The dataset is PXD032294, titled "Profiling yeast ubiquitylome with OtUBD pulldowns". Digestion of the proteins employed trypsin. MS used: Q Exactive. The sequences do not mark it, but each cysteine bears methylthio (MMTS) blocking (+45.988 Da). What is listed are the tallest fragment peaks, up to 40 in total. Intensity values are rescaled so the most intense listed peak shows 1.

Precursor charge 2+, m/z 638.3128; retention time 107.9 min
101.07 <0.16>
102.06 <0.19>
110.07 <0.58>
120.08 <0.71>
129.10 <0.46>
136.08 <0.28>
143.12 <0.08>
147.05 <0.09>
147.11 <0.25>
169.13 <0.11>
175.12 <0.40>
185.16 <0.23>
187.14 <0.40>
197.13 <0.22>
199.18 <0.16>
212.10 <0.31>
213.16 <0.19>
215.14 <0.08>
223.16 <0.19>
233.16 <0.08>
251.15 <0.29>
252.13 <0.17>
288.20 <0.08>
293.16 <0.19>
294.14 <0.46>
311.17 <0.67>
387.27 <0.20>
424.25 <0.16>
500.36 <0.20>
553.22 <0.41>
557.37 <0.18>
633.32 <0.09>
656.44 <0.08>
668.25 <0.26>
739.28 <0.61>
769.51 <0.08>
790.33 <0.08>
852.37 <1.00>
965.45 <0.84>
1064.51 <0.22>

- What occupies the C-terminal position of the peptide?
  Arginine, i.e. R.

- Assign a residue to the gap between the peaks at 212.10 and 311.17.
  Subtraction gives 99.07, which matches the residue mass of valine (V) (99.07).

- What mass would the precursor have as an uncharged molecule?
  1274.611 Da, where the mass equals 2 times (m/z − 1.00728).

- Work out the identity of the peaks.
  852.37,y(8)
965.45,y(9)
311.17,b(3)
739.28,y(7)
294.14,b(3)-NH3
553.22,y(5)
175.12,y(1)
212.10,b(2)
668.25,y(6)
185.16,internal-VI-CO
1064.51,y(10)
197.13,internal-PV
293.16,b(3)-H2O
213.16,internal-VI
424.25,b(4)
169.13,internal-PV-CO

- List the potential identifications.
  NPVILADACASR, confident, 99%

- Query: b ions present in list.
  b2, b3 and b4.

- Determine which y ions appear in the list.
  y1, y5, y6, y7, y8, y9 and y10.

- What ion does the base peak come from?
  m/z 852.37 is assigned as y(8), that is, the last 8 residues (LADACASR), charge 1+.

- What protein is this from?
  Pyruvate decarboxylase isozyme 2 (PDC5, P16467), residues 213 to 224.